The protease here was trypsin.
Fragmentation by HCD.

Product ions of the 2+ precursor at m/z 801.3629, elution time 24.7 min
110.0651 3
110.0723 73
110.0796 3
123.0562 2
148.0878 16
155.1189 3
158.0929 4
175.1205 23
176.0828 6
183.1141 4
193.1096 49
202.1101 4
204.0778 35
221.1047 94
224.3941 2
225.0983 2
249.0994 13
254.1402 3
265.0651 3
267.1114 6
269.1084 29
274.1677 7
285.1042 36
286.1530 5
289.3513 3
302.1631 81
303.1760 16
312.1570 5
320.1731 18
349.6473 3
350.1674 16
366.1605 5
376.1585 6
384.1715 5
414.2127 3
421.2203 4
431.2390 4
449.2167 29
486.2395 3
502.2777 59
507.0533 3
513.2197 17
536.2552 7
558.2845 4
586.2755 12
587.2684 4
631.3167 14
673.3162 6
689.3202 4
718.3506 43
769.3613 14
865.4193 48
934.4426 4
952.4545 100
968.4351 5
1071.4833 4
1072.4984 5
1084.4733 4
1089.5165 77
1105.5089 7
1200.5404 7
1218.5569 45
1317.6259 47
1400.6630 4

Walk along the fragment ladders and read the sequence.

Precursor neutral mass is 1600.711 Da (m/z 801.3629, charge state 2+).

y ions in order from the C-terminus, measured from water plus a proton (19.018):
y1 175.1205: +156.1027 = R
y 303.1760: +128.0555 = a gap that could be Q, or A + G
y 431.2390: +128.0630 = Q
y 502.2777: +71.0387 = A
y 631.3167: +129.0390 = E
y 718.3506: +87.0339 = S
y 865.4193: +147.0687 = F
y 952.4545: +87.0352 = S
y 1089.5165: +137.0620 = H
y 1218.5569: +129.0404 = E
y 1317.6259: +99.0690 = V
Step from the last y ion to MH+: 284.09 = a gap that could be H + M(+15.99)

The b ions, taken from the N-terminus, build up from a proton (1.007):
b2 285.1042: +284.0969 = a gap that could be H + M(+15.99)
b3 384.1715: +99.0673 = V
b4 513.2197: +129.0482 = E

From these steps alone: [284.0969 Da]VEHSFSEAQ[128.0555 Da]R.

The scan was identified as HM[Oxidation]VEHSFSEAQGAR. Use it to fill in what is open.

- HM[Oxidation]: calculated 284.094, observed 284.0969
- GA: calculated 128.059, observed 128.0555
Total: 1600.705 Da calculated, 1600.711 Da from the precursor.

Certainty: 99%
Annotated peaks: immonium H (110.0723), y1-NH3 (158.0929), y1 (175.1205), b2-CH4SO (221.1047), internal HS (225.0983), internal EH-H2O (249.0994), internal EH (267.1114), b2 (285.1042), y3-NH3 (286.1530), y3 (303.1760), b3-CH4SO (320.1731), b3-H2O (366.1605), internal M[Oxidation]VE (376.1585), b3 (384.1715), y4-NH3 (414.2127), y4 (431.2390), b4-CH4SO (449.2167), y5 (502.2777), b4 (513.2197), y10-H2O++ (536.2552), b5-CH4SO (586.2755), y6 (631.3167), y7 (718.3506), parent-CH4SO++ (769.3613), y8 (865.4193), y9-H2O (934.4426), y9 (952.4545), y10-NH3 (1072.4984), y10 (1089.5165), y11-H2O (1200.5404), y11 (1218.5569), y12 (1317.6259), y13-CH4SO (1400.6630)